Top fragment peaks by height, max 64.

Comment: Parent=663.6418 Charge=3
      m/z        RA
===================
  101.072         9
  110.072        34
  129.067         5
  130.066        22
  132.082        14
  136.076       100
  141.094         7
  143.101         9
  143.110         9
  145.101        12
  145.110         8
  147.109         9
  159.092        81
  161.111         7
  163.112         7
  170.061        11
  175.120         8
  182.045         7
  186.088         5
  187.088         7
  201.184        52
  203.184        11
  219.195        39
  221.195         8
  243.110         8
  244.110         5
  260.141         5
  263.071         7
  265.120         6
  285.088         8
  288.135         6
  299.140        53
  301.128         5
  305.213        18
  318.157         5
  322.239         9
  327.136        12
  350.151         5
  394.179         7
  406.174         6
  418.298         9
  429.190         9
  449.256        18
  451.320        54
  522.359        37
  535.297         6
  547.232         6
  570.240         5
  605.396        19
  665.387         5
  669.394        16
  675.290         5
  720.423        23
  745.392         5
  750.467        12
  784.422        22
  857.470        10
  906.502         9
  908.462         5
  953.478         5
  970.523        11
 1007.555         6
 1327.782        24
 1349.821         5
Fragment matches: 136.076 is imm. Y, 159.092 is imm. W, 451.320 is y(1), 299.140 is a(2), 522.359 is y(2), 720.423 is y(4)-CH4SO, 784.422 is y(4), 605.396 is y(3)-CH4SO, 305.213 is cleaved tag, 669.394 is y(3), 327.136 is b(2), 429.190 is internal-WGGQ, 101.072 is imm. Q, 906.502 is y(5)-CH4SO, 243.110 is internal-GGQ, 1007.555 is y(6)-CH4SO, 406.174 is internal-GGQY, 570.240 is b(4), 953.478 is y(5)-NH3
Candidates, best first:
  YYWGGQYTWDM[+15.9949]AK[+304.2054] - 0.99
Mass error: -2.3 ppm | Intensity explained: 50% | Cleavages seen: 6 of 12 | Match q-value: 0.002 | Protein match: Fibrinogen beta chain (FGB, P02675) | Stretches of unproven order: W3-G4, G5-W9

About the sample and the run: Sample species: Homo sapiens. Sample details: material: wound scraping; clinical group: neuropathic diabetic foot ulcer. Protease for the digest: trypsin. For these measurements the instrument was Q Exactive. Where isotope peaks gave a fragment's charge, it was converted to its singly charged m/z.